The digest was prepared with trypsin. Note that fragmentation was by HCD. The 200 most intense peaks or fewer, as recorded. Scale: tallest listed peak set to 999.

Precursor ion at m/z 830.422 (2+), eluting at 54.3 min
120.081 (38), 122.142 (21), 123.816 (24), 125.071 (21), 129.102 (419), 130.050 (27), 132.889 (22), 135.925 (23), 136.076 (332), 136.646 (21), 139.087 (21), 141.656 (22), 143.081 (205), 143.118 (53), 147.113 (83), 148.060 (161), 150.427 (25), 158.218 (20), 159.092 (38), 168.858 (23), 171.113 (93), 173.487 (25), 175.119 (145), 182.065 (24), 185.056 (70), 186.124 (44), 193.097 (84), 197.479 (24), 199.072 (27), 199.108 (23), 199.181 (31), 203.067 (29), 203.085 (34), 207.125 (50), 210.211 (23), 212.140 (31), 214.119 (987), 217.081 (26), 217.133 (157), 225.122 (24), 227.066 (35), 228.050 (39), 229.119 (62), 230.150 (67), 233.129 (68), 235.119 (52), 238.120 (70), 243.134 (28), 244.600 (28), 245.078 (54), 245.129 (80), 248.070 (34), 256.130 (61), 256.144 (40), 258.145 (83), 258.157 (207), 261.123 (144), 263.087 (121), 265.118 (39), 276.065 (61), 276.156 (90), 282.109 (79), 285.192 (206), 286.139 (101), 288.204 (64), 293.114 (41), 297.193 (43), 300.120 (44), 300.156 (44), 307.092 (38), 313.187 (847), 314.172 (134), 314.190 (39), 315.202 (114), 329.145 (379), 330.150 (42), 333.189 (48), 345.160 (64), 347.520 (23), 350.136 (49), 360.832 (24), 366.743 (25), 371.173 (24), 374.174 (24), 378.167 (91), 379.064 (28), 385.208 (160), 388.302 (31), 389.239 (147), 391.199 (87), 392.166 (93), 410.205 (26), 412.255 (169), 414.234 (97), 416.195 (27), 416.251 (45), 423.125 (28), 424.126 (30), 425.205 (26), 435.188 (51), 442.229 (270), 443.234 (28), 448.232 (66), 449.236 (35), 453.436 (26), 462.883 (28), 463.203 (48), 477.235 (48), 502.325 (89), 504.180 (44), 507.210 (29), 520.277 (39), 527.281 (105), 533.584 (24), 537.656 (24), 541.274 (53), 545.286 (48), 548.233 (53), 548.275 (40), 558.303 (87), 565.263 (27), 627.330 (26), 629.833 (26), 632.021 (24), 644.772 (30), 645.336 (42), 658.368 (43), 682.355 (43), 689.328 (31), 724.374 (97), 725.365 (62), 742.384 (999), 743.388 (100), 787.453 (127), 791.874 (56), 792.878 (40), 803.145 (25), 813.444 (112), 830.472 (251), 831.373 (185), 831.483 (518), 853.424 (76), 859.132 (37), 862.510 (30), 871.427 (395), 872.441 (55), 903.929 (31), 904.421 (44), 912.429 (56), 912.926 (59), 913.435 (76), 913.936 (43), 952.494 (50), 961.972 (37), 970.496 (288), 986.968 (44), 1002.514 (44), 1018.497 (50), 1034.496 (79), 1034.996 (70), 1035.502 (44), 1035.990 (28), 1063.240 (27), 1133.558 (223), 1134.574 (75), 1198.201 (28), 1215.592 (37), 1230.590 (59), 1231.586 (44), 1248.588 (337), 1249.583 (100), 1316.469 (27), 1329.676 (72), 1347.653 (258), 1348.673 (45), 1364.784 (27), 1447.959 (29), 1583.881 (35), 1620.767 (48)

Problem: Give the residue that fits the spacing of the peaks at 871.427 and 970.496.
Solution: A gap of 99.069 fits valine (V), residue mass 99.068.

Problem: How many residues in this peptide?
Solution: 15 residues.

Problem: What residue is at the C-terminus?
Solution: Residue: arginine (R).

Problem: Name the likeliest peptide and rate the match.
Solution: (+43.01)-VAVVDYVEPSPQGTR
Chance of being right: 0.99

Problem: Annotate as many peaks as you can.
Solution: Imm-Y 136.076; b1+ 143.081; int. AV-CO 143.118; int. AV 171.113; y1+ 175.119; a2+ 186.124; b2+ 214.119; int. VE 229.119; y2-H2O+ 258.157; a3+ 285.192; b3+ 313.187; int. VVD 314.172; b3+ M+1 314.190; y3+ 333.189; int. VDY 378.167; int. AVVD 385.208; int. PSPQ 410.205; b4+ 412.255; y4-H2O+ 443.234; y9-NH3++ 477.235; int. DYVE 507.210; b5+ 527.281; y5-NH3+ 541.274; y5+ 558.303; y6+ 645.336; y7-H2O+ 724.374; y7+ 742.384; y7+ M+1 743.388; y8-H2O+ 853.424; y8+ 871.427; y9+ 970.496; y10+ 1133.558; y11+ 1248.588; y11+ M+1 1249.583; y12+ 1347.653

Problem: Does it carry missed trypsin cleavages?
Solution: It has none.

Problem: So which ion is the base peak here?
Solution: m/z: 742.384 | Ion: y7+ | Description: the last 7 residues (PSPQGTR), charge 1+

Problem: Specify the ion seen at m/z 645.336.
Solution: m/z 645.336 is due to y6+, that is, the last 6 residues (SPQGTR), charge 1+.

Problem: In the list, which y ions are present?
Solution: y1, y3, y5, y6, y7, y8, y9, y10, y11 and y12.